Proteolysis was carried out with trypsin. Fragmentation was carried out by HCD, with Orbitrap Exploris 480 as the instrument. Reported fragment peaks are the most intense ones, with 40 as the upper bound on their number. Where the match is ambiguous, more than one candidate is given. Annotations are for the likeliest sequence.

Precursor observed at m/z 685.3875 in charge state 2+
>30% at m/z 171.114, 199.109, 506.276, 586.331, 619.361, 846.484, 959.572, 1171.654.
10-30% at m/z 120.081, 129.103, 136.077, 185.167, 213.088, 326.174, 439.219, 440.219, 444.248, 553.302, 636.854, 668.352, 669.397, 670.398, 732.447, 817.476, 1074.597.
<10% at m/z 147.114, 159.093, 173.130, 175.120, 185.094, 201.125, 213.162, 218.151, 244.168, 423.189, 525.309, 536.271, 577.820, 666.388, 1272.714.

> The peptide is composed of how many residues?
A total of 12 residues.

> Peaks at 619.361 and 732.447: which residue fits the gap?
The peaks are 113.086 apart, matching leucine or isoleucine (L/I) with residue mass 113.084.

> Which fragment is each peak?
120.08 [immonium F], 171.11 [a2], 175.12 [y1], 185.09 [int(PD-28)], 199.11 [b2], 213.09 [int(PD)], 326.17 [int(PDL)], 440.22 [int(PDLN)], 506.28 [y4], 553.30 [int(PDLNL)], 577.82 [y10-17(2+)], 586.33 [y10(2+)], 619.36 [y5], 636.85 [y11(2+)], 666.39 [int(PDLNLL)], 732.45 [y6], 846.48 [y7], 959.57 [y8], 1074.60 [y9], 1171.65 [y10]

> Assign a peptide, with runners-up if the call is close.
PTPDLNLLPFSR (90%)

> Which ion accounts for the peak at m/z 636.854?
You are looking at y11(2+) at m/z 636.854, which corresponds to the last 11 residues (TPDLNLLPFSR), charge 2+.

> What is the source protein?
NAD(+) diphosphatase (C3Y92_12980, A0A4P6HRM6, Solidesulfovibrio carbinolicus), residues 2 to 13.